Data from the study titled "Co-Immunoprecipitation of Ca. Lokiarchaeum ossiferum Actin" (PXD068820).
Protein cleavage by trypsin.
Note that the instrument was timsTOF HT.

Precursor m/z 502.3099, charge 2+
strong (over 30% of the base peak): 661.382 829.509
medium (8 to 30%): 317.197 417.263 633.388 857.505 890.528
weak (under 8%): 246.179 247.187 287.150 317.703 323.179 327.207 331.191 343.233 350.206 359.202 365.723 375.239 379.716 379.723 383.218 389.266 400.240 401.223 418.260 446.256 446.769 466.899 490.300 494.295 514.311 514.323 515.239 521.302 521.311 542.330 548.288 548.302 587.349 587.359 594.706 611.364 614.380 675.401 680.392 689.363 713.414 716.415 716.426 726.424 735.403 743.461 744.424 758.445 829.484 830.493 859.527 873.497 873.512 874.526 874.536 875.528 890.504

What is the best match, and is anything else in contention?
LFRPFPVK
Probability correct: 99%

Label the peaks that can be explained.
661.382: b5
829.509: a7
857.505: b7
633.388: a5
417.263: b3
890.528: y7
343.233: y3
514.311: b4
331.191: b5^2
389.266: a3
726.424: y6-NH3
490.300: y4
548.302: int. FRPF
873.497: y7-NH3
400.240: b3-NH3
743.461: y6
758.445: b6
246.179: y2
587.359: y5
379.723: b6^2

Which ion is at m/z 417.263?
m/z 417.263 is b3: the first 3 residues (LFR), charge 1+.

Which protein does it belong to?
Ketoisovalerate oxidoreductase subunit VorA (NEF87_002289, A0ABY6HU73), residues 310 to 317.

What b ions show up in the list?
b3, b4, b5, b6 and b7.

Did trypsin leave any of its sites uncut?
No, none.